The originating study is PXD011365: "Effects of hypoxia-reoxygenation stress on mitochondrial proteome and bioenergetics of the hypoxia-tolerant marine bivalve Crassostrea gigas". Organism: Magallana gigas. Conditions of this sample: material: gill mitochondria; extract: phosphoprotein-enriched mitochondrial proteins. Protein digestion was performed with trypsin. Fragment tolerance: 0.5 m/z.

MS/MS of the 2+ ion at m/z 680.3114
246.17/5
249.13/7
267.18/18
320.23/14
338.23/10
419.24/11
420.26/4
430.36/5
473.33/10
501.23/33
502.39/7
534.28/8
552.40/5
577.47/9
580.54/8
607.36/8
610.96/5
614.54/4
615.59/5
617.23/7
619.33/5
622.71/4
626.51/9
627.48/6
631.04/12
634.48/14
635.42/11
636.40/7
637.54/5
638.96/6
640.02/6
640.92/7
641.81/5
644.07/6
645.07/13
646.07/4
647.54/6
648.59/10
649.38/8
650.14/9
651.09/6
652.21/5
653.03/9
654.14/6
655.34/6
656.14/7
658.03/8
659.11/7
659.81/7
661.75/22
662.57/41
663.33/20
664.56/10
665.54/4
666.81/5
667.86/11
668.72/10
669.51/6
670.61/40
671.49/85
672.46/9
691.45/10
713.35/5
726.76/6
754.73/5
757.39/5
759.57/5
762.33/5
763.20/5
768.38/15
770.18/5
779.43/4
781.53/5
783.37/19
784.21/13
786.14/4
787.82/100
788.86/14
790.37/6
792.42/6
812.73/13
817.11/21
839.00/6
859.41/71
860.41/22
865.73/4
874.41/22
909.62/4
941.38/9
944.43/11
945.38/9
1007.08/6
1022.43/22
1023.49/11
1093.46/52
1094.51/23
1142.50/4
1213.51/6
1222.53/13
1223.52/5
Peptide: HEAYPVEDSNAK
Confidence: almost certain
Modifications: none
Chemical formula: C58H86N16O22
Precursor mass error: -1.5 ppm
Explained intensity: 37%
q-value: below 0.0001
Observed mass: 1358.608 Da
Residues whose order the peaks leave open: S9-N10
Marked peaks: 249.13 -> b2-H2O+, 267.18 -> b2+, 320.23 -> b3-H2O+, 338.23 -> b3+, 419.24 -> y4+, 420.26 -> y4+ isotope, 501.23 -> b4+, 502.39 -> b4+ isotope, 534.28 -> y5+, 663.33 -> y6+, 671.49 -> parent-H2O++, 762.33 -> y7+, 859.41 -> y8+, 860.41 -> y8+ isotope, 941.38 -> b8+, 1022.43 -> y9+, 1023.49 -> y9+ isotope, 1093.46 -> y10+, 1094.51 -> y10+ isotope, 1142.50 -> b10+, 1213.51 -> b11+, 1222.53 -> y11+, 1223.52 -> y11+ isotope